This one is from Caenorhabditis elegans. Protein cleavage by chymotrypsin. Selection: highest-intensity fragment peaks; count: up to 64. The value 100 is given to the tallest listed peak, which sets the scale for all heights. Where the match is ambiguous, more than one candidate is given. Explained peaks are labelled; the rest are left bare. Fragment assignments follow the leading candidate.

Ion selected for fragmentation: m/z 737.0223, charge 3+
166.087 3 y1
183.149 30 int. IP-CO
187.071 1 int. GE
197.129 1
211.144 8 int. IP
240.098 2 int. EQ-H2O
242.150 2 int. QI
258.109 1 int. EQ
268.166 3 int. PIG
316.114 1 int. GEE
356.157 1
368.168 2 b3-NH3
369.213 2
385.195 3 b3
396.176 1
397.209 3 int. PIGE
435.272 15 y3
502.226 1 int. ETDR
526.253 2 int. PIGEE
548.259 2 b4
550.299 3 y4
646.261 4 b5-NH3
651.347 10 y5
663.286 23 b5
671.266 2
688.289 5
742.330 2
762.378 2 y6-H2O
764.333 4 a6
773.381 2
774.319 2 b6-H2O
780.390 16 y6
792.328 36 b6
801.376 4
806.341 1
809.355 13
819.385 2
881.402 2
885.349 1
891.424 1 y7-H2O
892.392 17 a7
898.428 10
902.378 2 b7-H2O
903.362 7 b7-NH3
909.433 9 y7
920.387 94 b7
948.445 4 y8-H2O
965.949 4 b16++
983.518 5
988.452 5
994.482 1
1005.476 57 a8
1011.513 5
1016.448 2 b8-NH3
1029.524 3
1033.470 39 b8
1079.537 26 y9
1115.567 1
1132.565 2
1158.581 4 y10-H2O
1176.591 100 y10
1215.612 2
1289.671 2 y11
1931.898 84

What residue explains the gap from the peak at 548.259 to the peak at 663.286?
The residue mass of aspartate (D) is 115.027, which matches the gap of 115.027.

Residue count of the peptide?
It contains 18 residues.

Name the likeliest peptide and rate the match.
NNRYDEQIPIGEETDRIF [0.99]